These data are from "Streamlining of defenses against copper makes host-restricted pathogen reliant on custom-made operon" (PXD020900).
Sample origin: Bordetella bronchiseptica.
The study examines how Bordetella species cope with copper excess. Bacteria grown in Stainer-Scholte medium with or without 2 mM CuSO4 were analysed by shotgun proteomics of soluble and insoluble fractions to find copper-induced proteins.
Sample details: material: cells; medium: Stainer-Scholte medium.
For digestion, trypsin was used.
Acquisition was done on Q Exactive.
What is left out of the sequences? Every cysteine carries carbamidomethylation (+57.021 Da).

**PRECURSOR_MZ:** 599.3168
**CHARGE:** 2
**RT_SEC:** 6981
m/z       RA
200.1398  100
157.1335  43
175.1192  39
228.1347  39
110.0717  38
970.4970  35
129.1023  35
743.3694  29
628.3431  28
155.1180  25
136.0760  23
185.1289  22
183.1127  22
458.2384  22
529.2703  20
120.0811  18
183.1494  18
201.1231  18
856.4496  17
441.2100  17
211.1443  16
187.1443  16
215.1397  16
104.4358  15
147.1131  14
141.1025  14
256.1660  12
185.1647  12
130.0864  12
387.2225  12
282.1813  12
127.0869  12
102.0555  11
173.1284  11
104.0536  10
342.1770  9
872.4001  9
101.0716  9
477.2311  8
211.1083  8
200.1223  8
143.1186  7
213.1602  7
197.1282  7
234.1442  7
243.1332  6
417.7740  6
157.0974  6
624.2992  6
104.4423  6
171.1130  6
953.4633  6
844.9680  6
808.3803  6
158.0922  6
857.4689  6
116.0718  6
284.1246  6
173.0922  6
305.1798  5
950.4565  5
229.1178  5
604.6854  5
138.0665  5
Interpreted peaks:
102.0555  immonium E
158.0922  y1-NH3
175.1192  y1
200.1398  a2
211.1083  b2-NH3
228.1347  b2
284.1246  int. PGE
342.1770  b3
441.2100  y4-NH3
458.2384  y4
529.2703  y5
628.3431  y6
743.3694  y7
856.4496  y8
953.4633  y9-NH3
970.4970  y9
Interpretation: NINLDVAPGER
Probability: 0.99
Alternative assignments: none
PTMs: none
Monoisotopic mass: 1196.6149 Da
Error: +3.4 ppm
Explained intensity: 40%
Bond coverage: 7 of 10
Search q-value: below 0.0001
Protein match: N-acetyltransferase YedL (L490_4268, A0ABR4RIA2)
Neutral mass: 1196.619 Da
Probable second peptide in the scan: AIAATM(+15.99)FGDASK [z=2] - y1 147.1131, b2 185.1289, y2 234.1442, b3 256.1660, y3 305.1798, y5 477.2311, y6 624.2992